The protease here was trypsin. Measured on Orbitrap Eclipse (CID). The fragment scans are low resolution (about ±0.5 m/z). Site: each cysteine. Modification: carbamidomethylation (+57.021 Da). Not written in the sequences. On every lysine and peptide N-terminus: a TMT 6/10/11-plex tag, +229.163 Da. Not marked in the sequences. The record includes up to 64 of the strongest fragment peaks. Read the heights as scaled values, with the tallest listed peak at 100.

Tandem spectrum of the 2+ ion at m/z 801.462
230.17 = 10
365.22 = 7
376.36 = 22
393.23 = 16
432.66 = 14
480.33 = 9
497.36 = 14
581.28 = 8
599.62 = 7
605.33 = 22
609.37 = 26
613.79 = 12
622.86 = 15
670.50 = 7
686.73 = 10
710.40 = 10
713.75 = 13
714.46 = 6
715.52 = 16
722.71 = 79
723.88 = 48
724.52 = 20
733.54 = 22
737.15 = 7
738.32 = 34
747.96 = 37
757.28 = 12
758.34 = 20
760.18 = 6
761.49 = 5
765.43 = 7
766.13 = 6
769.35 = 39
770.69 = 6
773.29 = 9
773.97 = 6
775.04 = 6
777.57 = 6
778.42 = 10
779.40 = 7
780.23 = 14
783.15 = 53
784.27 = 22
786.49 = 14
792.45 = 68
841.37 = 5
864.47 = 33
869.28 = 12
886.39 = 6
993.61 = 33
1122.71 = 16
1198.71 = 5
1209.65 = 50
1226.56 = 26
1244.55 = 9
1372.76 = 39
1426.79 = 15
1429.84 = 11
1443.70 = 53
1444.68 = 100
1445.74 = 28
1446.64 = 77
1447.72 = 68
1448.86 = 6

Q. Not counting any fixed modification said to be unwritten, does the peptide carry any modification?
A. No, there is none to report.

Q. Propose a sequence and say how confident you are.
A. YSEEMKK
Reliability: confident

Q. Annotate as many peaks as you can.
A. 376.36 = y1, 733.54 = y2, 864.47 = y3, 993.61 = y4, 497.36 = y4++, 1122.71 = y5, 1209.65 = y6, 393.23 = b1, 480.33 = b2, 609.37 = b3, 738.32 = b4, 869.28 = b5, 1226.56 = b6, 613.79 = b6++, 715.52 = y2-H2O, 365.22 = a1, 581.28 = a3, 841.37 = a5, 1198.71 = a6, 792.45 = p-H2O++

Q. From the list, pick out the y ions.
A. y1, y2, y3, y4, y5 and y6.

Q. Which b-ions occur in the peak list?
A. b1, b2, b3, b4, b5 and b6.

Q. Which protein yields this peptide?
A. Transcriptional activator protein Pur-alpha (Pura, P42669), residues 273 to 279.